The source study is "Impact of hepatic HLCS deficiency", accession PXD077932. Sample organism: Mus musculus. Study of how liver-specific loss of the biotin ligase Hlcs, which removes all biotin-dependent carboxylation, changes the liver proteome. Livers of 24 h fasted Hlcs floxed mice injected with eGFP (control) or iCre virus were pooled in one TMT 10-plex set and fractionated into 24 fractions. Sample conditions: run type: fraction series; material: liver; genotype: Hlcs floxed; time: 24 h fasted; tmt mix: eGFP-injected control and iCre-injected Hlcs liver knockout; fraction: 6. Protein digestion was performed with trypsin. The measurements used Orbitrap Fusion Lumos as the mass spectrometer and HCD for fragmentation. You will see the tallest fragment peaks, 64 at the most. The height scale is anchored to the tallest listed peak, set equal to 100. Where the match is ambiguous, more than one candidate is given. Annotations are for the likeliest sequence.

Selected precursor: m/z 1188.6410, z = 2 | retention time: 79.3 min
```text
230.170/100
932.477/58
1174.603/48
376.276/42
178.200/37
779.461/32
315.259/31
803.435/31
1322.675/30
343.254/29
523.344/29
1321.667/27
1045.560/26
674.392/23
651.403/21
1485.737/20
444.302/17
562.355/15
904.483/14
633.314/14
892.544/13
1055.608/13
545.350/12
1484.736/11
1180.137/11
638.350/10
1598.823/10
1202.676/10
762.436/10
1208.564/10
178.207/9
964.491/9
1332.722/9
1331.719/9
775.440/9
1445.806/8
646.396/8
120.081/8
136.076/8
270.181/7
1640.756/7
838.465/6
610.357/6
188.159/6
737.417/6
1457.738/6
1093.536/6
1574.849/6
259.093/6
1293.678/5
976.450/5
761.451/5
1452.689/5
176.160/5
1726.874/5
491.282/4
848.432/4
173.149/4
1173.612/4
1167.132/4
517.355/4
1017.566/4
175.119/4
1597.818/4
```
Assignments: 376.276 -> y1, 523.344 -> y2, 651.403 -> y3, 779.461 -> y4, 892.544 -> y5, 1055.608 -> y6, 1202.676 -> y7, 1331.719 -> y8, 343.254 -> b1, 444.302 -> b2, 545.350 -> b3, 674.392 -> b4, 803.435 -> b5, 932.477 -> b6, 1045.560 -> b7, 1174.603 -> b8, 1321.667 -> b9, 1484.736 -> b10, 1597.818 -> b11, 761.451 -> y4-H2O, 762.436 -> y4-NH3, 315.259 -> a1, 517.355 -> a3, 646.396 -> a4, 775.440 -> a5, 904.483 -> a6, 1017.566 -> a7, 1293.678 -> a9, 1180.137 -> precursor-NH3 2+, 259.093 -> internal-EE, 120.081 -> imm F, 136.076 -> imm Y, 230.170 -> tag ion, 1322.675 -> b9 iso1, 1332.722 -> y8 iso1, 1485.737 -> b10 iso1
Potential peptides:
#1 [+229.1629]-ITTEEEIEFYIQQFK[+229.1629] [0.99]
Formula: C105[13C]8H172N20[15N]2O33; Monoisotopic mass: 2375.2666 Da; Precursor mass error: +0.3 ppm; Taxon: Mus musculus; Precursor neutral mass: 2375.267 Da; Stretches of unproven order: none